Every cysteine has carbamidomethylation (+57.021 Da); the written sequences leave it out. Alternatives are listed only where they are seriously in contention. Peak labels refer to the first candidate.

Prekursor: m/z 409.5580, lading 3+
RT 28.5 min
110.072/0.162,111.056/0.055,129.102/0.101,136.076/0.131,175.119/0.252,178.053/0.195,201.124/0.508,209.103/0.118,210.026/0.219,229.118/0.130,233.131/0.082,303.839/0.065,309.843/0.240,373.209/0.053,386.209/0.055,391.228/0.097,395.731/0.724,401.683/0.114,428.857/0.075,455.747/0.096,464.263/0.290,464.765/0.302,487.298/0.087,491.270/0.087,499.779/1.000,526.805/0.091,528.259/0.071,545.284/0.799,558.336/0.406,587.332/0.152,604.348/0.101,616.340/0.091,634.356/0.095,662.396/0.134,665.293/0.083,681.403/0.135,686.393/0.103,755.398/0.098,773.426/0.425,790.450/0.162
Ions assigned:
175.119: y1 +R
604.348: y5
790.450: y7 +SV
395.731: y7^2
464.263: y8^2 +H
309.843: y8^3
499.779: y9^2 +A
229.118: b2 +DL
587.332: y5-17
686.393: y6-17
773.426: y7-17
455.747: y8-17^2
491.270: y9-17^2
201.124: a2
209.103: internal AH
373.209: internal SVSV
110.072: imm. H
464.765: y8^2+i
Top candidate: DLAHSVSVSRR
Match confidence: 0.99
Calculated monoisotopic mass: 1225.6527 Da
Precursor mass error: -0.5 ppm
Share of listed intensity explained: 60%
Bonds covered: 5 of 10
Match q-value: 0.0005
Protein match: AB hydrolase-1 domain-containing protein (CHLRE_06g278119v5, A0A2K3DNW7)
Organism: Chlamydomonas reinhardtii
Order not fixed by the main ion series: D1-L2, S5-V6, S7-R10

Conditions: The sample comes from Chlamydomonas reinhardtii. Conditions of this sample: material: isolated lipid droplets; treatment: nitrogen starvation; genotype: wild type. The peptides come from proteins digested with trypsin. The instrument used was Q Exactive HF.